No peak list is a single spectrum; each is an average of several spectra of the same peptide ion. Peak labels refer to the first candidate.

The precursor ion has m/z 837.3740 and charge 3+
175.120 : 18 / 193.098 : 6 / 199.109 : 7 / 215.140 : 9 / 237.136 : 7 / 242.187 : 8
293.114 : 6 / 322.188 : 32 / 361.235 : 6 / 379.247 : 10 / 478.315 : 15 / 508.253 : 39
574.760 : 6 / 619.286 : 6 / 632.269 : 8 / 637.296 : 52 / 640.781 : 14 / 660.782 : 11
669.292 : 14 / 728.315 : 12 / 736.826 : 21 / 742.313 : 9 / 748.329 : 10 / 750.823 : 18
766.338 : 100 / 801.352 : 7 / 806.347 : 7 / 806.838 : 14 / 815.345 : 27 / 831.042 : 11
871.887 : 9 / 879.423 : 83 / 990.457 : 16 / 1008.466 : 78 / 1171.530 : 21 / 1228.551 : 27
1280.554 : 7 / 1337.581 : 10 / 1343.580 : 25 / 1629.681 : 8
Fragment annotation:
766.338 y6
879.423 y7
1008.466 y8
637.296 y5
508.253 y4
322.188 y2
1228.551 y10
1343.580 y11
1171.530 y9
175.120 y1
990.457 y8-H2O
478.315 b4
748.329 y6-H2O
379.247 b3
242.187 b2
237.136 HV internal
199.109 PT internal
619.286 y5-H2O
293.114 YE internal
361.235 b3-H2O
Likeliest peptide: KLHVCGNNPTCDGYEIEEGEFR
P(correct): 99%
Mods: none | Calculated monoisotopic mass: 2509.1002 Da | Backbone bonds with an ion: 13 of 21 | From protein: DNA topoisomerase 1 (topA, P06612) | Location: 679-700 | Species: Escherichia coli

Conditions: The sample material stems from Escherichia coli. Fragmentation | HCD.